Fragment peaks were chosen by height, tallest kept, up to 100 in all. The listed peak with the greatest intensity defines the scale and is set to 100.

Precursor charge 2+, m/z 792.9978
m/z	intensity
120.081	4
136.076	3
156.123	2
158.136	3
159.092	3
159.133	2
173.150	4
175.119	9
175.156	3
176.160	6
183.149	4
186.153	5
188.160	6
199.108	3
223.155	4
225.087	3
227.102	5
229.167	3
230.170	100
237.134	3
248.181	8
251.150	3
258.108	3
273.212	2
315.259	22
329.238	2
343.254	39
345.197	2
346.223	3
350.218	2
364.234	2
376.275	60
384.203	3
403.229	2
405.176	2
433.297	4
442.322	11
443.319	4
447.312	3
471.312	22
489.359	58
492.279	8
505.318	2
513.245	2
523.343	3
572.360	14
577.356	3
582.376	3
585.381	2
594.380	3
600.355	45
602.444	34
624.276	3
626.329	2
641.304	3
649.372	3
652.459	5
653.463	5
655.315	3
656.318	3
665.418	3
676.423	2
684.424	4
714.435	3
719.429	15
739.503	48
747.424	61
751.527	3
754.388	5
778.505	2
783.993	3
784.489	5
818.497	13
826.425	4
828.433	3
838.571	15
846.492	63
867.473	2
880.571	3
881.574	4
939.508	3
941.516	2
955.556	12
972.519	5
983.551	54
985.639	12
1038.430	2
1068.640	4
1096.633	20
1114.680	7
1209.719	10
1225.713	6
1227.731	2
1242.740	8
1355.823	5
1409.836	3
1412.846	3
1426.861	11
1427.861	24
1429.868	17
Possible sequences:
#1 [TMT6plex]-LQEFVHILK[TMT6plex], probability 99%
PTMs: a TMT 6/10/11-plex tag on the N-terminus and a TMT 6/10/11-plex tag on K9
Formula: C70[13C]8H127N15[15N]2O17
Calculated mass: 1583.9805 Da
Precursor mass error: +0.3 ppm
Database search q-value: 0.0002
Taxon: Drosophila melanogaster
Precursor neutral mass: 1583.981 Da
Stretches of unproven order: none
Ions assigned: 120.08: imm(F), 223.16: internal HI-28, 230.17: whole tag, 237.13: internal VH, 251.15: internal HI, 258.11: internal QE, 315.26: a1, 343.25: b1, 350.22: internal VHI, 364.23: internal HIL, 376.28: y1, 384.20: internal FVH, 405.18: internal QEF, 443.32: a2, 471.31: b2, 489.36: y2, 492.28: b6(2+), 513.25: internal EFVH, 572.36: a3, 600.36: b3, 602.44: y3, 719.43: a4, 739.50: y4, 747.42: b4, 783.99: prec-18(2+), 784.49: prec-17(2+), 818.50: a5, 838.57: y5, 846.49: b5, 955.56: a6, 983.55: b6, 985.64: y6, 1068.64: a7, 1096.63: b7, 1114.68: y7, 1209.72: b8, 1225.71: y8-17, 1242.74: y8

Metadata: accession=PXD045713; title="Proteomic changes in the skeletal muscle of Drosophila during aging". The biological source of the sample is Drosophila melanogaster. Conditions of this sample: run type: fraction series; strain: w1118; material: thorax (skeletal muscle), male; mixed conditions: age 1 week and 8 weeks; fraction: 14. The digestion used trypsin. Measured on Orbitrap Fusion (HCD).